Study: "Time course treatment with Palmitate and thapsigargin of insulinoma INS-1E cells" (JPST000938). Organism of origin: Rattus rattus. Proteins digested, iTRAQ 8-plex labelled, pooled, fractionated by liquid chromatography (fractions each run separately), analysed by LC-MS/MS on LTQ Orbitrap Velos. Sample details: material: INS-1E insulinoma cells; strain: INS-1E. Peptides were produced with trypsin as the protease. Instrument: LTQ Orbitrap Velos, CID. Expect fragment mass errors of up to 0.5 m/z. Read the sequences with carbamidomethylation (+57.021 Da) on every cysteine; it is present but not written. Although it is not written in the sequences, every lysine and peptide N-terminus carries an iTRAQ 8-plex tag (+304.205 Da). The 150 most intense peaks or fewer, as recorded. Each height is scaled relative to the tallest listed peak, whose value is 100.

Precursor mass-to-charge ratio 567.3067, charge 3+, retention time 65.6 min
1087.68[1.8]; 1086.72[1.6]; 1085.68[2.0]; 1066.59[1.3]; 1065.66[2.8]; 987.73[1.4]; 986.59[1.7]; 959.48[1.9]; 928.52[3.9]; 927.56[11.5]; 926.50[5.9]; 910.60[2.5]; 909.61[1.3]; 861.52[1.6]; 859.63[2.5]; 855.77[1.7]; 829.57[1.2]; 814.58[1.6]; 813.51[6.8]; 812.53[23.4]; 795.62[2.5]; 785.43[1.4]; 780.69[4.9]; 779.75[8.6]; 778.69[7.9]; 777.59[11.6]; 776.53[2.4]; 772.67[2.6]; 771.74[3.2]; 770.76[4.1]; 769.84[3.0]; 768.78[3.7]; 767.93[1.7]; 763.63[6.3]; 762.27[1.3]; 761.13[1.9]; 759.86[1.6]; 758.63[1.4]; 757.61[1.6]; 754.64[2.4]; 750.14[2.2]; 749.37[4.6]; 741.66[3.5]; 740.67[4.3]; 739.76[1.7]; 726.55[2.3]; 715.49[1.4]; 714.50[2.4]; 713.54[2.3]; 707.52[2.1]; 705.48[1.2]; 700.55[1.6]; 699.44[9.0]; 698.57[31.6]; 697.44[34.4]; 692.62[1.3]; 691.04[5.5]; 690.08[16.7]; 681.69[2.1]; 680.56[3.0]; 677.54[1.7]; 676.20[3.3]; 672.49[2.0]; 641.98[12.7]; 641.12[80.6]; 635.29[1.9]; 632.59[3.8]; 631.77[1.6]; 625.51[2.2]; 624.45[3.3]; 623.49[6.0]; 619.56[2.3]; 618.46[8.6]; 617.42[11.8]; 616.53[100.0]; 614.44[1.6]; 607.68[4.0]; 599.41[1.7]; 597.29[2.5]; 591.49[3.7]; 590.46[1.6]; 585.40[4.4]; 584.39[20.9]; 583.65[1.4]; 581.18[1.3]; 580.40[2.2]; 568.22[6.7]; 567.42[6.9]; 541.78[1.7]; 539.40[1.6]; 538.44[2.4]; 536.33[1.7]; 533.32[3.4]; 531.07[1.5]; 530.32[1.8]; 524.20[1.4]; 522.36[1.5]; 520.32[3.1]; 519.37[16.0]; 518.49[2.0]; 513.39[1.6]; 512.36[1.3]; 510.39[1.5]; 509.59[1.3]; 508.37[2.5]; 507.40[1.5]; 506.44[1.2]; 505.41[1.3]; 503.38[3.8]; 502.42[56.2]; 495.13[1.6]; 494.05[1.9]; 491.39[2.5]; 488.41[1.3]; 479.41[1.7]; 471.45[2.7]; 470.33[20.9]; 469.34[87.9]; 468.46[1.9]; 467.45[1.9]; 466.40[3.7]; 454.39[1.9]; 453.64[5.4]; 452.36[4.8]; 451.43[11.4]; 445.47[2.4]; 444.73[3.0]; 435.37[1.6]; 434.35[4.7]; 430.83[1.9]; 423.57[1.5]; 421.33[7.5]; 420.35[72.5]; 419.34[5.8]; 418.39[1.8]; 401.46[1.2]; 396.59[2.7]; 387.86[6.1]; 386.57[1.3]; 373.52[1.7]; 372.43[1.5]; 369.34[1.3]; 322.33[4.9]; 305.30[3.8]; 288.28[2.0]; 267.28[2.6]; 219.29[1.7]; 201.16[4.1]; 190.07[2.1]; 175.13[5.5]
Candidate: DVVRNDIDFFR
Match confidence: 99%
Formula: C69[13C]7H118N21[15N]O22 | Calculated monoisotopic mass: 1698.8996 Da | Intensity explained: 58% | Cleavages seen: 9 of 10 | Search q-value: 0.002 | Neutral mass: 1698.898 Da | Peptide ends: one end was not made by the enzyme
Peak annotations: 175.13 is y(1), 322.33 is y(2), 420.35 is b(1), 421.33 is b(1) iso1, 469.34 is y(3), 470.33 is y(3) iso1, 491.39 is a(2), 502.42 is b(6)²⁺, 519.37 is b(2), 520.32 is b(2) iso1, 584.39 is y(4), 585.40 is y(4) iso1, 591.49 is y(9)²⁺, 616.53 is b(8)²⁺, 641.12 is y(10)²⁺, 690.08 is b(9)²⁺, 697.44 is y(5), 812.53 is y(6), 813.51 is y(6) iso1, 926.50 is y(7)